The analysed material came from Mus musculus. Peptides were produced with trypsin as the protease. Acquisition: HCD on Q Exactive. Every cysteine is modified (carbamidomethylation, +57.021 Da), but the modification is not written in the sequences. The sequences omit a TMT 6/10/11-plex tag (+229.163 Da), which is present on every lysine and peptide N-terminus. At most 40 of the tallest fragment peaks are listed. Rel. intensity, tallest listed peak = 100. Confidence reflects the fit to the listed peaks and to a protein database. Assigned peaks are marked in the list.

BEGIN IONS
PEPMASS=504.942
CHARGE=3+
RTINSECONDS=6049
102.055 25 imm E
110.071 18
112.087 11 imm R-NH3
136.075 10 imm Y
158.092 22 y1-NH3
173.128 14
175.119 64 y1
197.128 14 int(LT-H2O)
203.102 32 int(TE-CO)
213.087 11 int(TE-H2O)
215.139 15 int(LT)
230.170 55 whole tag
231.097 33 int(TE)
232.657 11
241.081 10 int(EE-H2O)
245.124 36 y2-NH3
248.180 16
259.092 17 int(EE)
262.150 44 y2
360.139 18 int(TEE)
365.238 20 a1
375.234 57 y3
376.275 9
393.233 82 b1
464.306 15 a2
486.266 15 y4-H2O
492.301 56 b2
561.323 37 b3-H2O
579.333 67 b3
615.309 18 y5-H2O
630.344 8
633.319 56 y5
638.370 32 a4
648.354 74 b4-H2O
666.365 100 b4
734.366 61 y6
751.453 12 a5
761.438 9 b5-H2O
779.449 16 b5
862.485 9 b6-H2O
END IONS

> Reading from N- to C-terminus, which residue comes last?
Arginine, written R.

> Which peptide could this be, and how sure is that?
YVSSLTEEISR
How sure: 99%

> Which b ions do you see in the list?
b1, b2, b3, b4 and b5.

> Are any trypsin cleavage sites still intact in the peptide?
None.